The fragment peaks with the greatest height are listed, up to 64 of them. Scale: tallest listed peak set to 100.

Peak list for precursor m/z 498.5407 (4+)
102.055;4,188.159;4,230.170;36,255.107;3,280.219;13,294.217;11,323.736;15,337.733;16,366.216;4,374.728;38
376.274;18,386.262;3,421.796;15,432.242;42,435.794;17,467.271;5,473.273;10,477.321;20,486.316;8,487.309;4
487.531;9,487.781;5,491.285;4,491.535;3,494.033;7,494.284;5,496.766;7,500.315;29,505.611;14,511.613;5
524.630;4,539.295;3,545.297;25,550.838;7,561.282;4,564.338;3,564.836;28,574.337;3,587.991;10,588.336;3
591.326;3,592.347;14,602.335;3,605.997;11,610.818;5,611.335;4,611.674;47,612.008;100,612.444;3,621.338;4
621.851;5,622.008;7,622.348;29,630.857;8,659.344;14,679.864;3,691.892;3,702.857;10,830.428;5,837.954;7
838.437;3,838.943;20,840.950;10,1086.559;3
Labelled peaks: 376.274 (y1); 477.321 (y2); 592.347 (y3); 374.728 (y4(2+)); 432.242 (y5(2+)); 496.766 (y6(2+)); 561.282 (y7(2+)); 610.818 (y8(2+)); 659.344 (y9(2+)); 702.857 (y10(2+)); 294.217 (b1(2+)); 337.733 (b2(2+)); 386.262 (b3(2+)); 435.794 (b4(2+)); 500.315 (b5(2+)); 564.836 (b6(2+)); 622.348 (b7(2+)); 467.271 (b8(3+)); 505.611 (b9(3+)); 539.295 (b10(3+)); 574.337 (y3-H2O); 366.216 (y4-NH3(2+)); 691.892 (b8-NH3(2+)); 494.033 (parent-H2O(4+)); 494.284 (parent-NH3(4+)); 102.055 (imm E); 230.170 (intact tag)
Putative peptide: (+229.16)-K(+229.16)SPVEEDRDTK(+229.16)
ID confidence: 0.99
Alternative assignments: -
Mods: a TMT 6/10/11-plex tag on the N-terminus, a TMT 6/10/11-plex tag on K1 and a TMT 6/10/11-plex tag on K11
Elemental formula: C77[13C]12H150N19[15N]3O28
Error: +1.7 ppm
Explained intensity: 50%
Backbone bonds with an ion: 10 of 10
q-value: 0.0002
Protein match: Scaffold attachment factor B (SAFB, H9L022)
Position in protein: 378-388
Species: Gallus gallus
Order taken from the database: none

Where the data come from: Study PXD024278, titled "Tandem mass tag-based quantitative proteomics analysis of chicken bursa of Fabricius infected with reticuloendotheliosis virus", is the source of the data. The biological material was derived from Gallus gallus. Sample details: strain: specific-pathogen-free chicken; material: bursa of Fabricius; fraction: 5. Proteolytic enzyme: trypsin. The fragmentation method was HCD, and the measurements were made on Q Exactive Plus.